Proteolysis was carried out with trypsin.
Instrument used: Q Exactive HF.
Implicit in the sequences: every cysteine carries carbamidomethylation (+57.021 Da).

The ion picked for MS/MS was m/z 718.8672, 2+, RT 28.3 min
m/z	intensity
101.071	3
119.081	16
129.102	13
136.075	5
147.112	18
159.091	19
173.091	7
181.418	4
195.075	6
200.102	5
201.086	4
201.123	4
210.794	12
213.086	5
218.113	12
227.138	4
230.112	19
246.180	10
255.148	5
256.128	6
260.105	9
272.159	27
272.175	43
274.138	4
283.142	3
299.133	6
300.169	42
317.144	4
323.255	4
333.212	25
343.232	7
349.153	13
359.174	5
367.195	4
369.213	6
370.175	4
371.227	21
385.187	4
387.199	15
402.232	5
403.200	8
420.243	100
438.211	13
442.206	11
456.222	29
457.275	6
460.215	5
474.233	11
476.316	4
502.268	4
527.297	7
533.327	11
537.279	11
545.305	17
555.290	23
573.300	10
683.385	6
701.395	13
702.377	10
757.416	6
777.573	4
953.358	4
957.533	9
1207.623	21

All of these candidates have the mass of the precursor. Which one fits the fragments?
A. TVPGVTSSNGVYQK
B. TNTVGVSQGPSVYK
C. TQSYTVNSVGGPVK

Option C: TQSYTVNSVGGPVK. Matched b and y ions: 2 for A, 2 for B and 9 for C.

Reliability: highly likely
Annotated peaks: 147.112 y1+, 246.180 y2+, 343.232 y3+, 457.275 y5+, 757.416 y8+, 957.533 y10+, 1207.623 y12+, 230.112 b2+, 317.144 b3+, 129.102 y1-H2O+, 213.086 b2-NH3+, 299.133 b3-H2O+, 101.071 imm(Q), 136.075 imm(Y)